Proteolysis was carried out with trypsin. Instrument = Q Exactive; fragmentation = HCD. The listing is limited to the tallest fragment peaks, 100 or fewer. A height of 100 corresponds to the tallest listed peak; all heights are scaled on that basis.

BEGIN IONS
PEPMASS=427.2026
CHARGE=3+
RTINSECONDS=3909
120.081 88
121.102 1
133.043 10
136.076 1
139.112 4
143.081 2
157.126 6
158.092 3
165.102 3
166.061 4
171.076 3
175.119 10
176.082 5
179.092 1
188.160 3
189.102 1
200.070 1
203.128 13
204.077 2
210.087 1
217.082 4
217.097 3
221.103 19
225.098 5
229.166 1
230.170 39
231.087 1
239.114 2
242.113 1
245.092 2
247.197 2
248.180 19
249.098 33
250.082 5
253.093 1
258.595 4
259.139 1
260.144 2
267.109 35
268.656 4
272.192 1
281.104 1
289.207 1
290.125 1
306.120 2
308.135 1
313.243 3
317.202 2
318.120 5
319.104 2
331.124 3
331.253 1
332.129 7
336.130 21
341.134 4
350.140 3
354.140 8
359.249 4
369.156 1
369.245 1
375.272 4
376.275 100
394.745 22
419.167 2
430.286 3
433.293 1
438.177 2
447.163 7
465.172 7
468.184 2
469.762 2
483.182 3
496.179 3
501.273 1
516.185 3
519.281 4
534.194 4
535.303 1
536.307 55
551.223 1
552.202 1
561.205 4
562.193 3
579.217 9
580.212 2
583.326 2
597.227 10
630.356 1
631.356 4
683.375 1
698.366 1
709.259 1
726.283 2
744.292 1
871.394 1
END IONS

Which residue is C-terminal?
Lysine (K)

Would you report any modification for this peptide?
Yes, list carbamidomethylation on C7 and a TMT 6/10/11-plex tag on K8.

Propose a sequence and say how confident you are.
EHSENFC[+57.0215]K[+229.1629]
How sure: high
Runners-up: -

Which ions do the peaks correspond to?
Imm-F (120.08) | Imm-C(cam) (133.04) | internal-SE (217.08) | internal-HS (225.10) | whole tag (230.17) | a2 (239.11) | b2-H2O (249.10) | y2-NH3^2+ (260.14) | b2 (267.11) | y2^2+ (268.66) | internal-SEN (331.12) | b3-H2O (336.13) | b3 (354.14) | y1-NH3 (359.25) | y1 (376.28) | b4-H2O (465.17) | internal-HSEN (468.18) | b4 (483.18) | y2-NH3 (519.28) | y2 (536.31) | b5-H2O (579.22) | b5 (597.23) | y3 (683.38) | b6-H2O (726.28) | b6 (744.29)

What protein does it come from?
Serine/threonine-protein kinase MRCK beta (CDC42BPB, Q9Y5S2), residues 648 to 655.

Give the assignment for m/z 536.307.
m/z 536.307 is identified as y2, representing the last 2 residues (CK), charge 1+.

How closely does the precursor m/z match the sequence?
Using the theoretical m/z of 427.2028, one obtains an error of -0.5 ppm.